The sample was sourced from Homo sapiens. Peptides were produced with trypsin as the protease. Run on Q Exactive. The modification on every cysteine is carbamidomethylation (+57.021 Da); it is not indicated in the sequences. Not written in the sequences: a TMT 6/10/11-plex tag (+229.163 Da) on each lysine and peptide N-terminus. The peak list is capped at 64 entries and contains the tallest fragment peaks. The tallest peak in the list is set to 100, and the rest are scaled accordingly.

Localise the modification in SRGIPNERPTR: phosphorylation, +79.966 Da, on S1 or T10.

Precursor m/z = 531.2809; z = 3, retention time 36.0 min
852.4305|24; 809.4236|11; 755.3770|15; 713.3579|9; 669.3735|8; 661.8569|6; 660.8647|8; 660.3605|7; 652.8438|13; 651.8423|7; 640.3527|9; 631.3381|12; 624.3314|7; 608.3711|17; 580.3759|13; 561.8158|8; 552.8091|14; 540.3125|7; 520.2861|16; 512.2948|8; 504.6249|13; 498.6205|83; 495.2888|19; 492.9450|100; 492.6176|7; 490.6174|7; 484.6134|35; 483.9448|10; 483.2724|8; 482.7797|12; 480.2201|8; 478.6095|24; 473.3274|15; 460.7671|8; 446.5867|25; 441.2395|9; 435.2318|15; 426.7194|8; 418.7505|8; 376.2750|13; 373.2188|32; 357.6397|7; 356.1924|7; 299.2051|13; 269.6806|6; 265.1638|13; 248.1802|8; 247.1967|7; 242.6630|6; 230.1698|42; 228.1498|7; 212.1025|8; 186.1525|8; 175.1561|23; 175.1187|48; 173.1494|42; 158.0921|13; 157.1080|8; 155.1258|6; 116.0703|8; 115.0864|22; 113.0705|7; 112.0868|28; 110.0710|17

The site is S1, that is, S(ph)RGIPNERPTR. Looking at y3 at 373.2188, y7(2+) at 435.2318 and y9(2+) at 520.2861, the match is with S1, not with T10.

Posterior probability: 99%
Ions assigned:
| m/z | ion |
|---|---|
| 175.1187 | y1 |
| 373.2188 | y3 |
| 265.1638 | y4(2+) |
| 435.2318 | y7(2+) |
| 520.2861 | y9(2+) |
| 157.1080 | y1-18 |
| 158.0921 | y1-17 |
| 356.1924 | y3-17 |
| 512.2948 | y4-17 |
| 640.3527 | y5-18 |
| 755.3770 | y6-17 |
| 852.4305 | y7-17 |
| 426.7194 | y7-17(2+) |
| 228.1498 | b2-98(2+) |
| 418.7505 | b6-98(2+) |
| 483.2724 | b7-98(2+) |
| 498.6205 | prec-98(3+) |
| 112.0868 | imm. R-17 |
| 230.1698 | cleaved tag |